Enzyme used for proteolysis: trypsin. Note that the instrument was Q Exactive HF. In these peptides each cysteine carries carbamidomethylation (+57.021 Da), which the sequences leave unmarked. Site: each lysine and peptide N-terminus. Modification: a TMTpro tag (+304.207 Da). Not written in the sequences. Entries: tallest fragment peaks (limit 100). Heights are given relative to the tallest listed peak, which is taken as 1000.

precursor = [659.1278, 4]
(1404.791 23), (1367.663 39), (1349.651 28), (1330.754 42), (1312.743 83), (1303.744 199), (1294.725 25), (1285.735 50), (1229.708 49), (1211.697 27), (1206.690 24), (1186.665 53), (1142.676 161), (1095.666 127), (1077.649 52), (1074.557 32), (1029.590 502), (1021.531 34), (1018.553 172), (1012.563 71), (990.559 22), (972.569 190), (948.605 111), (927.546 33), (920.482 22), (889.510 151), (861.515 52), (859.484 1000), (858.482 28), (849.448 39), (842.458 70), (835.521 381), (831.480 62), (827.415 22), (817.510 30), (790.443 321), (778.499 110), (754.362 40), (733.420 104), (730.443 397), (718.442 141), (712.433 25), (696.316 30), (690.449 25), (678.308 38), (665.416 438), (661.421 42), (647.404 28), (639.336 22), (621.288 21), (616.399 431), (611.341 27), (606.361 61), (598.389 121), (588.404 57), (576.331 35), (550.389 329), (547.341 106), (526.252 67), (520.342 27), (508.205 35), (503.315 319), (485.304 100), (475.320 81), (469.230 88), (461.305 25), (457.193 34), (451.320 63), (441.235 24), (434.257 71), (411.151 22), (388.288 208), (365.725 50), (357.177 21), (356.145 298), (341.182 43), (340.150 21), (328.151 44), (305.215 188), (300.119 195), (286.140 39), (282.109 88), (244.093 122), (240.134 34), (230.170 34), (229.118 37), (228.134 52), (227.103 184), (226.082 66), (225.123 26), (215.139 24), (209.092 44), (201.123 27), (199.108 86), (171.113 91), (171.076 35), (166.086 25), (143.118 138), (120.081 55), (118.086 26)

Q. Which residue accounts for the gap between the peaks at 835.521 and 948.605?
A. Gap: 113.084 | Match: leucine or isoleucine (L/I) | Residue mass: 113.084

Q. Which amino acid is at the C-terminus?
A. Valine, written V.

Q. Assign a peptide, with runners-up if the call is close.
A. PTLNELGISTPEELGLDKV
Certainty: 99%
Next best: none in contention

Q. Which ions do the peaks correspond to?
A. y1 118.086 | int. LG-CO 143.118 | int. LG 171.113 | int. TP 199.108 | int. IS 201.123 | int. PE-H2O 209.092 | int. TL 215.139 | int. NE-H2O 226.082 | int. PE 227.103 | int. LN 228.134 | int. LD 229.118 | int. NE 244.093 | int. STP 286.140 | tag ion 305.215 | int. TPE 328.151 | int. PEE 356.145 | int. LNE 357.177 | int. TPEE 457.193 | int. PEEL 469.230 | a2 475.320 | b2-H2O 485.304 | b2 503.315 | int. PEELG 526.252 | y2 550.389 | a3 588.404 | b3-H2O 598.389 | b3 616.399 | int. PEELGL 639.336 | y3-H2O 647.404 | int. LDK 661.421 | y3 665.416 | b4-H2O 712.433 | int. GLDK 718.442 | b4 730.443 | y4 778.499 | y5-H2O 817.510 | y5 835.521 | b5-NH3 842.458 | b5 859.484 | y6 948.605 | b6 972.569 | b7-NH3 1012.563 | b7 1029.590 | y7 1077.649 | b8 1142.676 | y8 1206.690 | b9-H2O 1211.697 | b9 1229.708 | y9-H2O 1285.735 | y9 1303.744 | b10-H2O 1312.743 | b10 1330.754 | y10 1404.791

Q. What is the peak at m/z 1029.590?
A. m/z 1029.590 is assigned as b7, that is, the first 7 residues (PTLNELG), charge 1+.

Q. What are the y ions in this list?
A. y1, y2, y3, y4, y5, y6, y7, y8, y9 and y10.

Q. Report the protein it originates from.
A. Cytochrome c oxidase subunit 5A, mitochondrial (Cox5a, P11240), residues 128 to 146 (other genes whose proteins hold it: 1).